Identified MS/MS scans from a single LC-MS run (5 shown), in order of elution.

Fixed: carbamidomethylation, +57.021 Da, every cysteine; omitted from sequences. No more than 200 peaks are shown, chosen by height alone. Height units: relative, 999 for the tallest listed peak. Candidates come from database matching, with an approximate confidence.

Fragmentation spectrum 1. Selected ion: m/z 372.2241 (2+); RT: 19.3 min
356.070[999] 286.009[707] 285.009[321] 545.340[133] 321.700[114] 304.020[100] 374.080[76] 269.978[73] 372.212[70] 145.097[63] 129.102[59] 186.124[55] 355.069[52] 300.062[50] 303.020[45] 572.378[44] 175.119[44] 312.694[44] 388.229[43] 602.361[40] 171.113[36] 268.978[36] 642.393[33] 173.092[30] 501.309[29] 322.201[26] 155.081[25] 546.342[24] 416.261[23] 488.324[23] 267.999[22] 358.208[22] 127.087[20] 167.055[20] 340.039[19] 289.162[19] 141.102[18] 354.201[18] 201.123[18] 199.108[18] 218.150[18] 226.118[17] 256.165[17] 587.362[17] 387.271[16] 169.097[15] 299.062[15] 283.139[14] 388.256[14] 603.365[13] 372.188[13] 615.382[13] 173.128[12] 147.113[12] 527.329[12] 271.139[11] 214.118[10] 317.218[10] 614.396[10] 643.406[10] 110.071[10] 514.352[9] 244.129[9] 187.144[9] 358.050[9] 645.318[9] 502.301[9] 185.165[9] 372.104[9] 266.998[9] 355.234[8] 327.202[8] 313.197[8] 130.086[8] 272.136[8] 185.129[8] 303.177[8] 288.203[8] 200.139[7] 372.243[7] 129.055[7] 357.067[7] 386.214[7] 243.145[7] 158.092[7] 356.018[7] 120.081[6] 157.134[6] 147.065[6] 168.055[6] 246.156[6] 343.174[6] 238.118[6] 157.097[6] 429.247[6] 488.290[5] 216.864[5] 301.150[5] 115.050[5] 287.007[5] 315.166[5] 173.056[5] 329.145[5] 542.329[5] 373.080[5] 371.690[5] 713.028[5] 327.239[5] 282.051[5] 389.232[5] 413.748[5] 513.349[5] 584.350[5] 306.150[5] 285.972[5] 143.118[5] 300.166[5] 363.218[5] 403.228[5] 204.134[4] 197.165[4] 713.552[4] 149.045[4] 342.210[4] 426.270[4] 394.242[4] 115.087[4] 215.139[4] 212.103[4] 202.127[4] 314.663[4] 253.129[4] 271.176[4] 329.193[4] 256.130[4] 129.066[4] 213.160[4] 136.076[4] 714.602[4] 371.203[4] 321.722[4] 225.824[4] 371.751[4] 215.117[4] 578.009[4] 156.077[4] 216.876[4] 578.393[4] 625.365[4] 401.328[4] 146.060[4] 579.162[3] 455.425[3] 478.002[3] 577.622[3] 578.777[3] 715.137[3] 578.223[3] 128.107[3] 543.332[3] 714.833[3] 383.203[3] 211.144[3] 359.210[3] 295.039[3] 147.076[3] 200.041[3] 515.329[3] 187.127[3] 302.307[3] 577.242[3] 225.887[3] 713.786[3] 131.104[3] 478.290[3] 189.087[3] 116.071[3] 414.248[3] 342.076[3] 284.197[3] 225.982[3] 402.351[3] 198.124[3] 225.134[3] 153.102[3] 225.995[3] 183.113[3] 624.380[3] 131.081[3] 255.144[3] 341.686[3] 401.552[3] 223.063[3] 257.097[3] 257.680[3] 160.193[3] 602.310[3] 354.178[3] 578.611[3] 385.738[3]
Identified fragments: 175.119 y1 | 288.203 y2 | 387.271 y3 | 545.340 y5 | 642.393 y6 | 321.700 y6 2+ | 199.108 b2 | 256.130 b3 | 158.092 y1-NH3 | 271.176 y2-NH3 | 527.329 y5-H2O | 624.380 y6-H2O | 625.365 y6-NH3 | 312.694 y6-H2O 2+ | 238.118 b3-H2O | 171.113 a2 | 363.218 parent-H2O 2+ | 313.197 y6-H2O 2+ iso1 | 322.201 y6 2+ iso1 | 546.342 y5 iso1
Likeliest peptide: TPGTVLR
P(correct): 90%
Theoretical neutral mass: 742.4337 Da; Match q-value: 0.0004; Order taken from the database: none
Probable co-eluting peptide: TAALAVAK, 2+, precursor 372.73. Ions: 147.113 y1 | 173.092 b2 | 218.150 y2 | 244.129 b3 | 317.218 y3 | 388.256 y4 | 572.378 y6

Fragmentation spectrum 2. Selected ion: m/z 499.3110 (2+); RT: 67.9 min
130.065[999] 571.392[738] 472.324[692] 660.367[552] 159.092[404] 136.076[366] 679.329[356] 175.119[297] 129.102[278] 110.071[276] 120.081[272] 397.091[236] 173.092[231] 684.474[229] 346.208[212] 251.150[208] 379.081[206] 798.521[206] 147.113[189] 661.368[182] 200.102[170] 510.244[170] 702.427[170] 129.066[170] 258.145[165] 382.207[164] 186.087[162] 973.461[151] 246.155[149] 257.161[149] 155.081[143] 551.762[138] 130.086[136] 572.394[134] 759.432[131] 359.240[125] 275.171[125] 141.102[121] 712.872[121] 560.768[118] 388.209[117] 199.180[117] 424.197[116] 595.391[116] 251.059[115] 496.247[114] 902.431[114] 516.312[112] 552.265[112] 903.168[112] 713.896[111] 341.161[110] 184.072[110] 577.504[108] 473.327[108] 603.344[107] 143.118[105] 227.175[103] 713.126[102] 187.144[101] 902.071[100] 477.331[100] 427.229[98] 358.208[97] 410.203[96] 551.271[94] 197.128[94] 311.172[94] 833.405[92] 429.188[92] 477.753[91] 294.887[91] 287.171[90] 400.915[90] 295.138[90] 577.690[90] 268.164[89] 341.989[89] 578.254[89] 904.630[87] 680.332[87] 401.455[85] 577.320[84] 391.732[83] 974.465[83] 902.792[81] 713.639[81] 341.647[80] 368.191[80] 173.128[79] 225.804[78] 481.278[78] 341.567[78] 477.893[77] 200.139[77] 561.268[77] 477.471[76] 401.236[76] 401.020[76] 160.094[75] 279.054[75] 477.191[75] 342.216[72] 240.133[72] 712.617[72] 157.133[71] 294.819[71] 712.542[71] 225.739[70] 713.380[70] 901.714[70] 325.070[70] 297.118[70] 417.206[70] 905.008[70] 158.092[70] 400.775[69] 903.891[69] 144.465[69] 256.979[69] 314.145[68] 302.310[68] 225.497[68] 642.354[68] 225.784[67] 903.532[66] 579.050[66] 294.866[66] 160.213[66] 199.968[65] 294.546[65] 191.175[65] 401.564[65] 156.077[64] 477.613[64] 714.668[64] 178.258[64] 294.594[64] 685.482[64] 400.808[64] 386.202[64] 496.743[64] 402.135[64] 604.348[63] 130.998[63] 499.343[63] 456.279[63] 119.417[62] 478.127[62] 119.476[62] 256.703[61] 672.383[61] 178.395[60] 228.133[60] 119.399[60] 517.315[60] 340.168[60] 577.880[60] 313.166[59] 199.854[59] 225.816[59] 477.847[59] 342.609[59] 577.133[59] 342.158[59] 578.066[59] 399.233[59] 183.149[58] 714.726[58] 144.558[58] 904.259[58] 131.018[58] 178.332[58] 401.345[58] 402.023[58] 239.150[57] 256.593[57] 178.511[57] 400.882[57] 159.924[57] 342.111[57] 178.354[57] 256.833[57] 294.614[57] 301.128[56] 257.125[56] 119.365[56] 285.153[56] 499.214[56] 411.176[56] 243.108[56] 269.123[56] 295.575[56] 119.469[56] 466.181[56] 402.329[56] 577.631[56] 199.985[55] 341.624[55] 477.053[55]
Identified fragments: 175.119 y1 | 246.155 y2 | 359.240 y3 | 472.324 y4 | 571.392 y5 | 684.474 y6 | 798.521 y7 | 129.066 b2 | 200.102 b3 | 314.145 b4 | 427.229 b5 | 158.092 y1-NH3 | 342.216 y3-NH3 | 297.118 b4-NH3 | 410.203 b5-NH3 | 399.233 a5 | 473.327 y4 iso1 | 572.394 y5 iso1 | 685.482 y6 iso1
Likeliest peptide: AGANLVLLAR
P(correct): 99%
Theoretical neutral mass: 996.6080 Da; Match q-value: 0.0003; Order taken from the database: A1-G2

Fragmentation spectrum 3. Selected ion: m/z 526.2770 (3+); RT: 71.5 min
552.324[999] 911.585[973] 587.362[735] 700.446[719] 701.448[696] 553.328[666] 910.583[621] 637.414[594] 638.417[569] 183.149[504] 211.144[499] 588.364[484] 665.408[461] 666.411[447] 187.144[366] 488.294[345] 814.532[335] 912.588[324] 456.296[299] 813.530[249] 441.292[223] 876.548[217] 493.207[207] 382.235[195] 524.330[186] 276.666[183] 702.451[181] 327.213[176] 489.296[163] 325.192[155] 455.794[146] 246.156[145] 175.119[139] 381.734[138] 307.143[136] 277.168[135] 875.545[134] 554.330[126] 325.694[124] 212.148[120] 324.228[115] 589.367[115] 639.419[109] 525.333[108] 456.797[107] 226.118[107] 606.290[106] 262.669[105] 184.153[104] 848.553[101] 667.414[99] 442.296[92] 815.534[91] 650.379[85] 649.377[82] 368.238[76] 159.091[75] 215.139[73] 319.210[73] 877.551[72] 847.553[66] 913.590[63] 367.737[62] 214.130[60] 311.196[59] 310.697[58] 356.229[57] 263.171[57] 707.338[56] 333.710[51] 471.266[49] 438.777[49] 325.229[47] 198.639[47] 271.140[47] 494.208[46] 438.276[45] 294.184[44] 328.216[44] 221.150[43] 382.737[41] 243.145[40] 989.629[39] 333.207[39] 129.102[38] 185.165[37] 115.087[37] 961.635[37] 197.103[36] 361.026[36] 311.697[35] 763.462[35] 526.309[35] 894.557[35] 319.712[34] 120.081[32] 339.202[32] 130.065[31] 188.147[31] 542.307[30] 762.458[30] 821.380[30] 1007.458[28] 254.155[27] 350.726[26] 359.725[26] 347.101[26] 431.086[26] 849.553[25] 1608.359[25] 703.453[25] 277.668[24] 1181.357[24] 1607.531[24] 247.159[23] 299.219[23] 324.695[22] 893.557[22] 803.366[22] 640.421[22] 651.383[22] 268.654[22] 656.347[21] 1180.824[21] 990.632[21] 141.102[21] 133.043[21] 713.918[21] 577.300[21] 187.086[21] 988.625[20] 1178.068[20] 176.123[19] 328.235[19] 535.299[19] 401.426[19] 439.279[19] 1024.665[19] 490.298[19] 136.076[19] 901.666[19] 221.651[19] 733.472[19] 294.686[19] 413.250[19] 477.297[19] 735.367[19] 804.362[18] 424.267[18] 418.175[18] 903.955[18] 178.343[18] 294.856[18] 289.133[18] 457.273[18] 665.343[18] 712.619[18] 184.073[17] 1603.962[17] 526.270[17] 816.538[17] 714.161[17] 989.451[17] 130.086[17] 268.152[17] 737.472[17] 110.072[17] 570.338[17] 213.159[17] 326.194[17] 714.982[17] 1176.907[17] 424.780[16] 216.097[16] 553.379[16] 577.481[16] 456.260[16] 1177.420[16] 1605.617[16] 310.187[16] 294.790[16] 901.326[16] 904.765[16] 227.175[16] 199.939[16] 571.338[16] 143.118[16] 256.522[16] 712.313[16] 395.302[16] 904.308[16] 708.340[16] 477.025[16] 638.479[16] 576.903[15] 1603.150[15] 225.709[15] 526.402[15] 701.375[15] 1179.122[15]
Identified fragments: 307.143 y2 | 493.207 y4 | 606.290 y5 | 707.338 y6 | 821.380 y7 | 1007.458 y8 | 215.139 b2 | 457.273 b3 | 129.102 y1-H2O | 130.086 y1-NH3 | 289.133 y2-H2O | 418.175 y3-H2O | 803.366 y7-H2O | 989.451 y8-H2O | 187.144 a2 | 133.043 immonium C(cam) | 159.091 immonium W | 188.147 a2 iso1 | 494.208 y4 iso1 | 708.340 y6 iso1
Likeliest peptide: TIK[+114.0429]LWNTLGECK
P(correct): 90%
Theoretical neutral mass: 1575.8079 Da; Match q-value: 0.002; Order taken from the database: T1-I2, G9-E10, C11-K12

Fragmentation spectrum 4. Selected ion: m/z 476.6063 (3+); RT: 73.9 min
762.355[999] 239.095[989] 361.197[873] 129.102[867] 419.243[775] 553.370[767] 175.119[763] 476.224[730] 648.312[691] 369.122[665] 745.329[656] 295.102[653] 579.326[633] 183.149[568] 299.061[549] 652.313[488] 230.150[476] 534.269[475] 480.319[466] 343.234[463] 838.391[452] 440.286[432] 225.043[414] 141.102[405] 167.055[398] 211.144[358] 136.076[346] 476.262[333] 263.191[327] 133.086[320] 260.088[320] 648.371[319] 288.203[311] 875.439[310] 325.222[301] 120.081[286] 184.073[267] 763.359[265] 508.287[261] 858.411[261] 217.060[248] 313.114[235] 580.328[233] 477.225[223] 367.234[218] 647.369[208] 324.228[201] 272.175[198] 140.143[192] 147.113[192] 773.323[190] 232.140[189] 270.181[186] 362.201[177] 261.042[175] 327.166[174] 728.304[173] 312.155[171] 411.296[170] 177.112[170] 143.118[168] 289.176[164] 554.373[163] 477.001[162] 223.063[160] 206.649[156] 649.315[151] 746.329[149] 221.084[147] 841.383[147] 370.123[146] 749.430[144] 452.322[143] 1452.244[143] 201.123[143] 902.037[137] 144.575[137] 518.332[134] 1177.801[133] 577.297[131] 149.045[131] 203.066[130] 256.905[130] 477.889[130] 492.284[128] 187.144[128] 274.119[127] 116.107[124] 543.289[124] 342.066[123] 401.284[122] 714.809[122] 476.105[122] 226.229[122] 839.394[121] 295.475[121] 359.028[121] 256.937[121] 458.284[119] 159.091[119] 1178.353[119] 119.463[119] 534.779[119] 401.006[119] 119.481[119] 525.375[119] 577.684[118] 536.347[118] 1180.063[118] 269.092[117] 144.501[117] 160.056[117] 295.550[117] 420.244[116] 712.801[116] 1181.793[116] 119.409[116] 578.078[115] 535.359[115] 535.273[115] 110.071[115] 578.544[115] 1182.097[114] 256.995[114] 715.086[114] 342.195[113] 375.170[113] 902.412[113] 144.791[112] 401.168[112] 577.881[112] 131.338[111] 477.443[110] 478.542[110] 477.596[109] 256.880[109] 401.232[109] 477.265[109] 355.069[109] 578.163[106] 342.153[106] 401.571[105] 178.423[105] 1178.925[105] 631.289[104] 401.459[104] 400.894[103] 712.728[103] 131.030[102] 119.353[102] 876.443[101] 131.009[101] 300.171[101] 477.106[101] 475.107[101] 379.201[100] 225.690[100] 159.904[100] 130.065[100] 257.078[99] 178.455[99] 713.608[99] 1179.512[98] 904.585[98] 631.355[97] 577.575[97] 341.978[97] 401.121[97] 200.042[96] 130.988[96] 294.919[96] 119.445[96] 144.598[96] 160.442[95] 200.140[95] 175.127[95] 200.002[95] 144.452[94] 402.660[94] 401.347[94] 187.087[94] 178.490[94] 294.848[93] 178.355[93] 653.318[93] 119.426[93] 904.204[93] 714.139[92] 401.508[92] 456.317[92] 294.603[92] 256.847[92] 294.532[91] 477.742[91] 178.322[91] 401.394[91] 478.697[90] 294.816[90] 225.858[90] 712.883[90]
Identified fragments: 175.119 y1 | 288.203 y2 | 419.243 y3 | 534.269 y4 | 648.312 y5 | 762.355 y6 | 875.439 y7 | 543.289 y9 2+ | 230.150 b2 | 343.234 b3 | 440.286 b4 | 553.370 b5 | 401.232 y3-H2O | 631.289 y5-NH3 | 745.329 y6-NH3 | 858.411 y7-NH3 | 534.779 y9-NH3 2+ | 325.222 b3-H2O | 535.359 b5-H2O | 536.347 b5-NH3 | 525.375 a5 | 324.228 int. LPI | 452.322 int. KLPI | 420.244 y3 iso1 | 535.273 y4 iso1 | 554.373 b5 iso1 | 649.315 y5 iso1 | 746.329 y6-NH3 iso1 | 763.359 y6 iso1 | 876.443 y7 iso1
Likeliest peptide: TKLPILNNDMIR
P(correct): 99%
Theoretical neutral mass: 1426.7966 Da; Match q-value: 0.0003; Order taken from the database: T1-K2

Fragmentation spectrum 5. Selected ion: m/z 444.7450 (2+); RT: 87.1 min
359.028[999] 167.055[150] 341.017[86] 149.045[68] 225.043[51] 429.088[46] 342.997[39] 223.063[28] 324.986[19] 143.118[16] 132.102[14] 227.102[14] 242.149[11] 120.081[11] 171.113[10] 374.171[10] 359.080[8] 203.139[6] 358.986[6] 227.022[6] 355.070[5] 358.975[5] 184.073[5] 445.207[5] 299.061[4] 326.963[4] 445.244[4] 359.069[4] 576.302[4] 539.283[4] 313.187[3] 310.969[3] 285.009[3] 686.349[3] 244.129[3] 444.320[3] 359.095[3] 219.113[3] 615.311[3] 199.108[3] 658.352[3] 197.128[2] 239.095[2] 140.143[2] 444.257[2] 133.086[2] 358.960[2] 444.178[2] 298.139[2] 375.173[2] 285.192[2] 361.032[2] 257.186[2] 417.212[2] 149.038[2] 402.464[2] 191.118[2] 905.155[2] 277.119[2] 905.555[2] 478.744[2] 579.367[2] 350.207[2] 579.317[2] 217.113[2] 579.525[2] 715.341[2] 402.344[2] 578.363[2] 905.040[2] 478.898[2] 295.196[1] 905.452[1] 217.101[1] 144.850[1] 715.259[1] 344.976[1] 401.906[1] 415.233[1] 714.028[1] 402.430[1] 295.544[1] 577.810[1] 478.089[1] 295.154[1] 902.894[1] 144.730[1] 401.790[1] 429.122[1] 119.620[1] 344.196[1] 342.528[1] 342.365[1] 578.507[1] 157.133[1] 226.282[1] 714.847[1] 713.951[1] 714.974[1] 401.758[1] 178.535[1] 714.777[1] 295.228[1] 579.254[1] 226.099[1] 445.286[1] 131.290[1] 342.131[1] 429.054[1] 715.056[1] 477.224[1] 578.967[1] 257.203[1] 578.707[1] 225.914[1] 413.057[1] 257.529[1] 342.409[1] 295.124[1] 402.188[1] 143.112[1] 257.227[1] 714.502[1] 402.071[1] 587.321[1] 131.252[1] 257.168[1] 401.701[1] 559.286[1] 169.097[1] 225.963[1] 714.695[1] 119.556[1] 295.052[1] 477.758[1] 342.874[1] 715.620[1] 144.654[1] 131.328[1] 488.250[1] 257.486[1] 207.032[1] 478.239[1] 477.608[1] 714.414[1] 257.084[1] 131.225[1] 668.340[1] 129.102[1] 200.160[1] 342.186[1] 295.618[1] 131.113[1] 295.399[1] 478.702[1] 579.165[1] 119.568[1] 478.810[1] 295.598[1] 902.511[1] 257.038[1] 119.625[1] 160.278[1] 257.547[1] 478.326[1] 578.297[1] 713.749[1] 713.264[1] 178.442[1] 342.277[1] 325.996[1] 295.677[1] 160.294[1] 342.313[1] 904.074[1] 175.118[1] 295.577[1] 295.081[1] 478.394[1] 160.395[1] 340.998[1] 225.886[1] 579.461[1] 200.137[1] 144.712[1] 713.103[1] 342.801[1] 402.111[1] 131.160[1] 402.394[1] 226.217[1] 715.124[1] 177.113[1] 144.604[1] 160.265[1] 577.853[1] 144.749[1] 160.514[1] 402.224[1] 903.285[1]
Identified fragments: 132.102 y1 | 203.139 y2 | 350.207 y3 | 576.302 y5 | 171.113 b2 | 242.149 b3 | 313.187 b4 | 539.283 b6 | 686.349 b7 | 668.340 b7-H2O | 143.118 a2 | 285.192 a4 | 658.352 a7 | 120.081 immonium F
Likeliest peptide: GLAAPEFAL
P(correct): 90%
Theoretical neutral mass: 887.4753 Da; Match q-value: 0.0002; Order taken from the database: G1-L2, P5-E6

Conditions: In terms of species, the sample is from Phaffia rhodozyma. Proteins were proteolysed with trypsin. Measured on Q Exactive HF-X (HCD).